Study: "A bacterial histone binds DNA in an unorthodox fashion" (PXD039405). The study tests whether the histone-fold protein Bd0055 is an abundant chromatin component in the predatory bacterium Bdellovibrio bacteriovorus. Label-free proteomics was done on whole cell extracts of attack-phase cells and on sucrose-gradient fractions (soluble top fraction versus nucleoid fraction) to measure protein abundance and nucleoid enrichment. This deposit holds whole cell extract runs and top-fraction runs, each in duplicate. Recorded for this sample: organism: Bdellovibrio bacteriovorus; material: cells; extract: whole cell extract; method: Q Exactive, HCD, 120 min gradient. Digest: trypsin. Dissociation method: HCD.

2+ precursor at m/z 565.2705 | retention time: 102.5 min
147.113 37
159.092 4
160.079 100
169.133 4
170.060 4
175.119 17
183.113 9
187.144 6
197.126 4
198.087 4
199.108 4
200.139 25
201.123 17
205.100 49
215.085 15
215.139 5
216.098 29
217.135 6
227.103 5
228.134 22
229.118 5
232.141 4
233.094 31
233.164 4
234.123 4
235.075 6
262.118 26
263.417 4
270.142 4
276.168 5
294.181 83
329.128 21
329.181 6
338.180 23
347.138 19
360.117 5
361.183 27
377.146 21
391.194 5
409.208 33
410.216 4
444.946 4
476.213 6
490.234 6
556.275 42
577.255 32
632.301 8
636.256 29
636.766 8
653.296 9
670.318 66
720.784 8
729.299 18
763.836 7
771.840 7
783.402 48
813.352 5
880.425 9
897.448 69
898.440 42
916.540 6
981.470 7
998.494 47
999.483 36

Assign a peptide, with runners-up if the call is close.
MTNINFDFK - 99%

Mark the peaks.
147.113 is y1, 294.181 is y2, 409.208 is y3, 556.275 is y4, 670.318 is y5, 783.402 is y6, 897.448 is y7, 998.494 is y8, 233.094 is b2, 347.138 is b3, 276.168 is y2-H2O, 391.194 is y3-H2O, 653.296 is y5-NH3, 880.425 is y7-NH3, 981.470 is y8-NH3, 215.085 is b2-H2O, 329.128 is b3-H2O, 205.100 is a2, 198.087 is internal TN-H2O, 200.139 is internal NI-CO, 216.098 is internal TN, 228.134 is internal NI, 234.123 is internal NF-CO, 262.118 is internal NF, 329.181 is internal TNI, 377.146 is internal NFD